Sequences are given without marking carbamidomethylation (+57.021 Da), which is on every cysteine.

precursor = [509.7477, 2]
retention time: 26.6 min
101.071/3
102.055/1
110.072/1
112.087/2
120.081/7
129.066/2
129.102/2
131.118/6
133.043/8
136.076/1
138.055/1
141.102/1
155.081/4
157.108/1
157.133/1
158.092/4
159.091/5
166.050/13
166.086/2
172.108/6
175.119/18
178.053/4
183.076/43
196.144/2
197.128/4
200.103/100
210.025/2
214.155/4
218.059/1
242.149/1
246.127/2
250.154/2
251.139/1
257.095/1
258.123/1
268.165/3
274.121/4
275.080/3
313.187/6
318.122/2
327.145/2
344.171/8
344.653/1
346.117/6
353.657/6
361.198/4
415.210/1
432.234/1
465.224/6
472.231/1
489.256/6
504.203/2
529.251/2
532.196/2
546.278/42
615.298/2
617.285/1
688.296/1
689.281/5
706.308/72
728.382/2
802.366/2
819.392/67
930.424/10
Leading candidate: AQICGGAWR
How sure: 0.99
Modified residues: only the fixed ones
Theoretical neutral mass: 1017.4814 Da
Precursor mass error: -0.6 ppm
Stretches of unproven order: A1-Q2
Fragment ions:
101.071/3 <immonium Q>
102.055/1 <?>
110.072/1 <?>
112.087/2 <immonium R-NH3>
120.081/7 <?>
129.066/2 <internal GA>
129.102/2 <?>
131.118/6 <?>
133.043/8 <immonium C(cam)>
136.076/1 <?>
138.055/1 <?>
141.102/1 <?>
155.081/4 <?>
157.108/1 <y1-H2O+>
157.133/1 <?>
158.092/4 <y1-NH3+>
159.091/5 <immonium W>
166.050/13 <?>
166.086/2 <?>
172.108/6 <a2+>
175.119/18 <y1+>
178.053/4 <?>
183.076/43 <b2-NH3+>
196.144/2 <?>
197.128/4 <?>
200.103/100 <b2+>
210.025/2 <?>
214.155/4 <internal QI-CO>
218.059/1 <internal CG>
242.149/1 <internal QI>
246.127/2 <internal IC-CO>
250.154/2 <?>
251.139/1 <?>
257.095/1 <?>
258.123/1 <internal AW>
268.165/3 <?>
274.121/4 <internal IC>
275.080/3 <internal CGG>
313.187/6 <b3+>
318.122/2 <?>
327.145/2 <?>
344.171/8 <y2-NH3+>
344.653/1 <?>
346.117/6 <internal CGGA>
353.657/6 <y6++>
361.198/4 <y2+>
415.210/1 <y3-NH3+>
432.234/1 <y3+>
465.224/6 <?>
472.231/1 <y4-NH3+>
489.256/6 <y4+>
504.203/2 <?>
529.251/2 <y5-NH3+>
532.196/2 <?>
546.278/42 <y5+>
615.298/2 <?>
617.285/1 <?>
688.296/1 <?>
689.281/5 <y6-NH3+>
706.308/72 <y6+>
728.382/2 <?>
802.366/2 <y7-NH3+>
819.392/67 <y7+>
930.424/10 <y8-NH3+>

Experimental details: The sample originates from Macrostomum lignano. Sample details: strain: DV1; material: adhesive footprints. Digestion was done with trypsin. Setup: Q Exactive, HCD.